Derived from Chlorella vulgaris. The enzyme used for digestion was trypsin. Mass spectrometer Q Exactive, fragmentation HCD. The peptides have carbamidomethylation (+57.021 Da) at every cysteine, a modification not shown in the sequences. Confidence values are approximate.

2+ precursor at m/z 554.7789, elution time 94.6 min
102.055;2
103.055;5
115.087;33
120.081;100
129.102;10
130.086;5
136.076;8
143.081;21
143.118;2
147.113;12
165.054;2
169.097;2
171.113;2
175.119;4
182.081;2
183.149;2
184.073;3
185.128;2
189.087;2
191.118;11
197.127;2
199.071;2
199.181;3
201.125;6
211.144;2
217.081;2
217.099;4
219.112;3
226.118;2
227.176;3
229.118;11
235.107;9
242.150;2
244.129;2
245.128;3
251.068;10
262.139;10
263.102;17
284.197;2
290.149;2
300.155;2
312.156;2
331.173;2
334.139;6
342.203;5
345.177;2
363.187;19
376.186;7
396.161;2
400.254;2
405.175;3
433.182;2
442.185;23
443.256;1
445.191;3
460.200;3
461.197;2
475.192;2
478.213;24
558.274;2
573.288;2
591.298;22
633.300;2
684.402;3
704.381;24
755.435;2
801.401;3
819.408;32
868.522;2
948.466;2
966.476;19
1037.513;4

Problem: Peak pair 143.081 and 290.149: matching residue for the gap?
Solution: The peaks are 147.068 apart, matching phenylalanine (F) with residue mass 147.068.

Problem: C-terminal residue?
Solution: It is lysine (K).

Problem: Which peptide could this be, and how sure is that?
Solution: AAFDLLDTDK
Confidence in the match: firm

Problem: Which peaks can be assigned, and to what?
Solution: y1 +K (147.113) | y2 +D (262.139) | y3 +T (363.187) | y4 +D (478.213) | y5 +L (591.298) | y6 +L (704.381) | y7 +D (819.408) | y8 +F (966.476) | y9 +A (1037.513) | b2 +AA (143.081) | b3 +F (290.149) | b4 +D (405.175) | y1-H2O (129.102) | y1-NH3 (130.086) | y2-H2O (244.129) | y3-H2O (345.177) | y4-H2O (460.200) | y5-H2O (573.288) | y7-H2O (801.401) | y8-H2O (948.466) | a2 (115.087) | DT-CO internal (189.087) | AF-CO internal (191.118) | DT-H2O internal (199.071) | LL-CO internal (199.181) | DT internal (217.081) | AF internal (219.112) | LL internal (227.176) | DL internal (229.118) | FD-CO internal (235.107) | FD internal (263.102) | AFD internal (334.139) | DLL internal (342.203) | FDL internal (376.186) | LDTD internal (445.191) | imm. F (120.081)